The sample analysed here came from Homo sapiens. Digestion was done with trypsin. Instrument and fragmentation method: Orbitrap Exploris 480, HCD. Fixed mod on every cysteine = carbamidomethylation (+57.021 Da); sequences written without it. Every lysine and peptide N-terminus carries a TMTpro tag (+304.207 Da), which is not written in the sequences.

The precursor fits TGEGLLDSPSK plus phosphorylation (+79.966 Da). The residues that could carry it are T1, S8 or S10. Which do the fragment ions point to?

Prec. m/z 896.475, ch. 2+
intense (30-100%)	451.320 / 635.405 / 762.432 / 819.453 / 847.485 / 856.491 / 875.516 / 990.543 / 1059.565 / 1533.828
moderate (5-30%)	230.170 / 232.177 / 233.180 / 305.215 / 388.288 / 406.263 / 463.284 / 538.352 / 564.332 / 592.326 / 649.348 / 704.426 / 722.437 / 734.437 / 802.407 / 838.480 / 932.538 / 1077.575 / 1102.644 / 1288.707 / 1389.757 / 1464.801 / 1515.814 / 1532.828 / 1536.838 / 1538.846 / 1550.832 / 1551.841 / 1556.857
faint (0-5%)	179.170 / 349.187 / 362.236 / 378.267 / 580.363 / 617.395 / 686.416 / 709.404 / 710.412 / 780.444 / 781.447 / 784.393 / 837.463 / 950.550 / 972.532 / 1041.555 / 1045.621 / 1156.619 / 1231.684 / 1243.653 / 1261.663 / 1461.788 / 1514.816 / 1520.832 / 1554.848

Localization to S8 is in line with y2 at 538.352 and y3 at 635.405; localization to S10 is not. Judged by b5 at 762.432, b6 at 875.516 and b7 at 990.543, the fit is to S8 and not to T1. It sits on S8: TGEGLLDS(ph)PSK.

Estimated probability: 99%
Ions assigned: tag ion at 305.215 | a1 at 378.267 | b1 at 406.263 | y1 at 451.320 | b2 at 463.284 | y2 at 538.352 | a3 at 564.332 | b3 at 592.326 | y3-H2O at 617.395 | y3 at 635.405 | b4 at 649.348 | y4-H3PO4 at 704.426 | a5 at 734.437 | b5 at 762.432 | y4-H2O at 784.393 | y4 at 802.407 | y5-H3PO4 at 819.453 | precursor-H3PO4^2 at 847.485 | b6 at 875.516 | y6-H3PO4 at 932.538 | b7-H2O at 972.532 | b7 at 990.543 | y7-H3PO4 at 1045.621 | b8-H3PO4 at 1059.565 | y8-H3PO4 at 1102.644 | b9-H3PO4 at 1156.619 | y9-H3PO4 at 1231.684 | b10-H3PO4 at 1243.653 | y10-H3PO4 at 1288.707